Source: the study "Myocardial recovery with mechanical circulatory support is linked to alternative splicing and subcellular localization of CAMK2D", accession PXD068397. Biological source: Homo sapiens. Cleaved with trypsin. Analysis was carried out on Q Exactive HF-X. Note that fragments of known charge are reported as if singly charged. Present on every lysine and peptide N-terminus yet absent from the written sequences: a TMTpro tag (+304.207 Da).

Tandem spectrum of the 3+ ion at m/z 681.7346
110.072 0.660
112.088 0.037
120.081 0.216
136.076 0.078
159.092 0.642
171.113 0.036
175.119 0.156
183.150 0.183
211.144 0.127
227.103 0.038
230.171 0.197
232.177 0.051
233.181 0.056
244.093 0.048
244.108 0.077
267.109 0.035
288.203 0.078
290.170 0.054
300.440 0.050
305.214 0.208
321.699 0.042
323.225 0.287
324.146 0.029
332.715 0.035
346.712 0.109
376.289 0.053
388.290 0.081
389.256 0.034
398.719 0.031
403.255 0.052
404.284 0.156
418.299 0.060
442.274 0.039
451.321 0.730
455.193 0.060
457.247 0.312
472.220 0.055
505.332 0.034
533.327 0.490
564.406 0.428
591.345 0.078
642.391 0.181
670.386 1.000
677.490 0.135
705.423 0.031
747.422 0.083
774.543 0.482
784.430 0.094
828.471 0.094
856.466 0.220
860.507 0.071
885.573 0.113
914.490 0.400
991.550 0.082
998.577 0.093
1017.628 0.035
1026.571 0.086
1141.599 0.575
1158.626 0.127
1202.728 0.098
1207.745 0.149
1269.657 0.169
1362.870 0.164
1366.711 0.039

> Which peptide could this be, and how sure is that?
VEHWGLDQPLLK (99%)

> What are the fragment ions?
Imm-H: 110.07
Imm-W: 159.09
internal GL: 171.11
internal PL-CO: 183.15
internal PL: 211.14
internal DQ: 244.09
internal WG: 244.11
internal EH: 267.11
tag ion: 305.21
internal HW: 324.15
a1+: 376.29
b1+: 404.28
y1+: 451.32
b5++: 457.25
internal WGLD: 472.22
a2+: 505.33
b2+: 533.33
y2+: 564.41
a3+: 642.39
b3+: 670.39
y3+: 677.49
y10-NH3++: 747.42
y4+: 774.54
a4+: 828.47
b4+: 856.47
y5-NH3+: 885.57
a6+: 998.58
y6+: 1017.63
b6+: 1026.57
b7+: 1141.60
b8+: 1269.66
b9+: 1366.71

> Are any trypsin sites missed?
Zero.